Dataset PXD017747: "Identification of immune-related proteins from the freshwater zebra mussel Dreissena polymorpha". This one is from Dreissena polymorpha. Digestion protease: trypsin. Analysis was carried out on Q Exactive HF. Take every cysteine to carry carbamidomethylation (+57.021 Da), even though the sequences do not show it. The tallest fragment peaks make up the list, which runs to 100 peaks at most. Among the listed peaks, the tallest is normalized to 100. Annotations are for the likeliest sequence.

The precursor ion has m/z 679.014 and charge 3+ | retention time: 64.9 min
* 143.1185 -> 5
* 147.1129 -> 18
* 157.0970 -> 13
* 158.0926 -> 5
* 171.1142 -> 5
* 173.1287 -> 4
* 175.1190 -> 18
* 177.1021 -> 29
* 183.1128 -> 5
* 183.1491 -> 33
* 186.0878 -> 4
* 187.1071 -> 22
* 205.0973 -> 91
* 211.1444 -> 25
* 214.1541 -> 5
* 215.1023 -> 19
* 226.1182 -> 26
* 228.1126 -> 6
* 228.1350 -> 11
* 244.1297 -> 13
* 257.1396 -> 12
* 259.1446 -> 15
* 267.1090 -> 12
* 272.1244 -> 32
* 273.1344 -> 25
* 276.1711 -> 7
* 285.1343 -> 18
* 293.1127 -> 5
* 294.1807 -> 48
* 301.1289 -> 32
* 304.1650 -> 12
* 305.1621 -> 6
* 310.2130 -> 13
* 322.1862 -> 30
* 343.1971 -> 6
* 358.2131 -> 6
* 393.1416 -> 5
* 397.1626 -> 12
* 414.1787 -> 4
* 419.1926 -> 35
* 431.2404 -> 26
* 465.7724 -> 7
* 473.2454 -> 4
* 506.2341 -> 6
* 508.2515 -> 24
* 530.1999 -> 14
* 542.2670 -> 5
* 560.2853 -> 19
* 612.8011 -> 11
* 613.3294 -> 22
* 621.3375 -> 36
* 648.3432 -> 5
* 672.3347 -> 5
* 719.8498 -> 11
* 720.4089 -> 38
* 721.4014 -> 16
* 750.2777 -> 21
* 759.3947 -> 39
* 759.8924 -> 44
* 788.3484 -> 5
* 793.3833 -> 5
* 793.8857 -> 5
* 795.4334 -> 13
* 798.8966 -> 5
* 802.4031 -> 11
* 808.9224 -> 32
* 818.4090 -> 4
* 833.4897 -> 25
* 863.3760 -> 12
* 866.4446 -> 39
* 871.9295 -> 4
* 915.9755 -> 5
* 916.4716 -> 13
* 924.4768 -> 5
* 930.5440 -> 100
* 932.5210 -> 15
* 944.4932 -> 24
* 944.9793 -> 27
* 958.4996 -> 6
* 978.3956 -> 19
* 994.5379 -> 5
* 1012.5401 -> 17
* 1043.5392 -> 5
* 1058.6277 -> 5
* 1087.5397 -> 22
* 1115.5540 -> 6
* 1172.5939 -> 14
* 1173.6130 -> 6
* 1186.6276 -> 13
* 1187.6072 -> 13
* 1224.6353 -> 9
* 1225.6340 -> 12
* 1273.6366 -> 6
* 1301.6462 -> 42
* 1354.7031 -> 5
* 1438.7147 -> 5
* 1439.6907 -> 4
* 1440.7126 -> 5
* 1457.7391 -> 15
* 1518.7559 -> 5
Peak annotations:
- y1, 147.1129
- y2, 294.1807
- y3, 431.2404
- y4, 560.2853
- y6, 802.4031
- y8, 1012.5401
- y10^2, 613.3294
- y11, 1354.7031
- y12^2, 759.3947
- y13^2, 808.9224
- y14^2, 866.4446
- y15^2, 915.9755
- y16^2, 944.4932
- b2, 205.0973
- b3, 304.1650
- b4, 419.1926
- b16^2, 944.9793
- y4-H2O, 542.2670
- y8-H2O, 994.5379
- b13-H2O, 1457.7391
- b14-H2O^2, 793.8857
- a2, 177.1021
- a3, 276.1711
- int(GVD), 272.1244
- int(EHF), 414.1787
- int(YEGR), 506.2341
- y12^2 M+1, 759.8924
Best hit: FGVDVYEGRPLLEEHFK 99%
Modified residues: none; Molecular formula: C95H139N23O27; Explained intensity: 38%; Backbone bonds with an ion: 13 of 16; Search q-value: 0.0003; Protein: Glutathione S-transferase (DPMN_004073, A0A9D4MPN1); Residues: 174-190; Order not shown by the fragments: G8-R9, P10-L11, L12-E13